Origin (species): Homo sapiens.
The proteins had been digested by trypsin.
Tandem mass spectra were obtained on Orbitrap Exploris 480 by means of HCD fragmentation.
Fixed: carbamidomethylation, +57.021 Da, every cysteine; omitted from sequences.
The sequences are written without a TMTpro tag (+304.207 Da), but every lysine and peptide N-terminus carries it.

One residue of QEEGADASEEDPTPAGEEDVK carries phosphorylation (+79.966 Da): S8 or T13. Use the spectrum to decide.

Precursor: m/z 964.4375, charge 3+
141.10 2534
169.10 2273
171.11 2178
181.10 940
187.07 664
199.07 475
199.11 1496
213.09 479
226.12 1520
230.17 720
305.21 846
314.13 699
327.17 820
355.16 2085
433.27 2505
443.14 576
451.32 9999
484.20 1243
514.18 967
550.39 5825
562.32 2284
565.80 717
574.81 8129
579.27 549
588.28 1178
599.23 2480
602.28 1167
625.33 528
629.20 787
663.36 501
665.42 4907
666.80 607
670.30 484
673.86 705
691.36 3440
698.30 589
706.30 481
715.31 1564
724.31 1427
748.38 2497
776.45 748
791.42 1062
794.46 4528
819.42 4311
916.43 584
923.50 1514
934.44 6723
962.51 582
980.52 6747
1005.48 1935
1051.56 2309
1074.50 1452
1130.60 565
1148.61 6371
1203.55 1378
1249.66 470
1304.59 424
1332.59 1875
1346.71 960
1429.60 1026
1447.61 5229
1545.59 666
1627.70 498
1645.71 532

With the modification at S8, the peptide reads QEEGADAS[Phospho]EEDPTPAGEEDVK. S8 accounts for y10++ at 673.86, y10 at 1346.71 and b11 at 1545.59, which T13 cannot do.

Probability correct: 99%
Annotated peaks:
y1: 451.32
y8++: 574.81
y6: 980.52
b6: 934.44
y8: 1148.61
y2: 550.39
b11-H3PO4: 1447.61
y3: 665.42
y4: 794.46
b5: 819.42
b3: 691.36
internal PA-CO: 141.10
b1: 433.27
b4: 748.38
internal PAGEED: 599.23
y7: 1051.56
b2: 562.32
internal PA: 169.10
internal PT-CO: 171.11
internal PAGE: 355.16
b7: 1005.48
b10-H3PO4: 1332.59
internal PAG: 226.12
y5: 923.50
internal PT: 199.11
b8-H3PO4: 1074.50
b9-H3PO4: 1203.55
internal PAGEE: 484.20
a5: 791.42
y10: 1346.71
internal PT-H2O: 181.10
whole tag: 305.21
internal TPAG: 327.17
y4-H2O: 776.45
y8-H2O++: 565.80
y10++: 673.86
internal DPT: 314.13
b11: 1545.59
internal EG: 187.07
b6-H2O: 916.43
y6-H2O: 962.51
y8-H2O: 1130.60
b13-H3PO4: 1645.71
y9++: 625.33
a3: 663.36
internal DP: 213.09
y9: 1249.66